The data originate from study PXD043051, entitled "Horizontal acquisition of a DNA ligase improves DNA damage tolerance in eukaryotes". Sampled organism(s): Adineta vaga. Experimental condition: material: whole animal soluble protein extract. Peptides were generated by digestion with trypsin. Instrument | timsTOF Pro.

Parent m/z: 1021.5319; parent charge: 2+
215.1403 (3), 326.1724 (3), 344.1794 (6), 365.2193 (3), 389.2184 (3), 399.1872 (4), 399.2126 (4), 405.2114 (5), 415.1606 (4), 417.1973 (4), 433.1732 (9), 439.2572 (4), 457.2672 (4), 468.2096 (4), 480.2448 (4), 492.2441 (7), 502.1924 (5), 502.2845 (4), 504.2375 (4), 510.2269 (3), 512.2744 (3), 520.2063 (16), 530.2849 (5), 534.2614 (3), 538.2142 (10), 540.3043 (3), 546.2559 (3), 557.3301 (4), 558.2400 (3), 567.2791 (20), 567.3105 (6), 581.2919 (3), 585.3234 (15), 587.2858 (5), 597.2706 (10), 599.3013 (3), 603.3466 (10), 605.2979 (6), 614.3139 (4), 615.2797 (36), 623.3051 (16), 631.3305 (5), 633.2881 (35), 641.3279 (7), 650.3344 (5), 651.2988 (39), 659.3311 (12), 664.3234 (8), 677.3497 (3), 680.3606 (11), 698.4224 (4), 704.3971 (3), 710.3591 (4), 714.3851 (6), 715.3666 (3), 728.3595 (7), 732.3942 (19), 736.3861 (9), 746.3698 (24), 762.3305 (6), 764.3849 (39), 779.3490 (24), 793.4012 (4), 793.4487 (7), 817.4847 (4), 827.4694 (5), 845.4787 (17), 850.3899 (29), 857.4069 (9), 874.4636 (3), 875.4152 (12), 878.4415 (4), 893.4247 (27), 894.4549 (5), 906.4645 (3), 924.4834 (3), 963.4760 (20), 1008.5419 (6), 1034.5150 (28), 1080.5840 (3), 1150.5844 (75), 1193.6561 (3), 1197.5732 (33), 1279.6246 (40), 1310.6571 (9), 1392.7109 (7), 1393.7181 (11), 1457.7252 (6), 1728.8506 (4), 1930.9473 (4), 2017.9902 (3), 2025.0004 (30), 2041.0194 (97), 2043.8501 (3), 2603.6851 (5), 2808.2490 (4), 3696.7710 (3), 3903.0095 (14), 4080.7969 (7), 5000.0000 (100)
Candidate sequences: {"LETLQFLYALADTASTER": "very strong"}
Elemental formula: C91H144N22O31; Calculated monoisotopic mass: 2041.0368 Da; Precursor error: +6.1 ppm; Bond coverage: 12 of 17; Measured neutral mass: 2041.049 Da
What each peak is: 215.1403 [a2], 326.1724 [b3-18], 344.1794 [b3], 389.2184 [int. LQF], 405.2114 [y3], 439.2572 [b4-18], 457.2672 [b4], 492.2441 [y4], 546.2559 [y5-17], 557.3301 [a5], 567.3105 [b5-18], 585.3234 [b5], 599.3013 [y11(2+)], 664.3234 [y6], 704.3971 [a6], 714.3851 [b6-18], 715.3666 [b6-17], 732.3942 [b6], 762.3305 [y7-17], 779.3490 [y7], 793.4012 [y14(2+)], 817.4847 [a7], 827.4694 [b7-18], 845.4787 [b7], 850.3899 [y8], 963.4760 [y9], 1008.5419 [b8], 1034.5150 [y10], 1197.5732 [y11], 1310.6571 [y12], 1457.7252 [y13]